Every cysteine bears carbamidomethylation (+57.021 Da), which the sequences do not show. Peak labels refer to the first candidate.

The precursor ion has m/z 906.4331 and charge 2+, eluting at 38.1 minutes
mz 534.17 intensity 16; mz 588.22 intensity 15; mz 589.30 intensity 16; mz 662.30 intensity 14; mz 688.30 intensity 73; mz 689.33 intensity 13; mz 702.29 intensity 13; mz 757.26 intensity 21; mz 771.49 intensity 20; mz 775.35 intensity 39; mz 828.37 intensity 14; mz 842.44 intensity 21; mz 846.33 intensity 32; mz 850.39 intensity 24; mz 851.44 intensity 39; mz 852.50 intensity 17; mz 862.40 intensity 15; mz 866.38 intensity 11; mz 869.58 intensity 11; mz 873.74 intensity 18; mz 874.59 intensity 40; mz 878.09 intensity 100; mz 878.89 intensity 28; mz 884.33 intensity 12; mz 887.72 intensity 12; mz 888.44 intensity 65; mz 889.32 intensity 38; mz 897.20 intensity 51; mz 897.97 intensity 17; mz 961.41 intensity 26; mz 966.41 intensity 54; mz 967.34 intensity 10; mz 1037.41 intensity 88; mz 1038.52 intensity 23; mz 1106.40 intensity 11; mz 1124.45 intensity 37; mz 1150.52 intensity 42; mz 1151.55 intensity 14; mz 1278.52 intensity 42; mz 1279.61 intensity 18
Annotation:
| m/z | ion |
|---|---|
| 688.30 | y6 |
| 851.44 | y7 +Y |
| 966.41 | y8 +D |
| 1037.41 | y9 +A |
| 1150.52 | y10 +L |
| 1278.52 | y11 +Q |
| 534.17 | b5 |
| 662.30 | b6 +Q |
| 775.35 | b7 +L |
| 846.33 | b8 +A |
| 961.41 | b9 +D |
| 1124.45 | b10 +Y |
| 757.26 | b7-H2O |
| 828.37 | b8-H2O |
| 1106.40 | b10-H2O |
| 897.20 | precursor-H2O²⁺ |
| 852.50 | y7 iso1 |
| 967.34 | y8 iso1 |
| 1038.52 | y9 iso1 |
| 1151.55 | y10 iso1 |
| 1279.61 | y11 iso1 |
First choice: M[Oxidation]ATDVQLADYPLM[Oxidation]SPK
Probability correct: 0.90
Elemental formula: C78H126N18O27S2 | Theoretical neutral mass: 1810.8481 Da | Precursor mass error: +1.9 ppm | Bonds covered: 6 of 15 | Measured neutral mass: 1810.852 Da

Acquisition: Tandem mass spectra were obtained on Orbitrap Fusion ETD by means of CID fragmentation. Fragment masses are of low resolution, good to about 0.5 m/z. Origin: chemical peptide synthesis.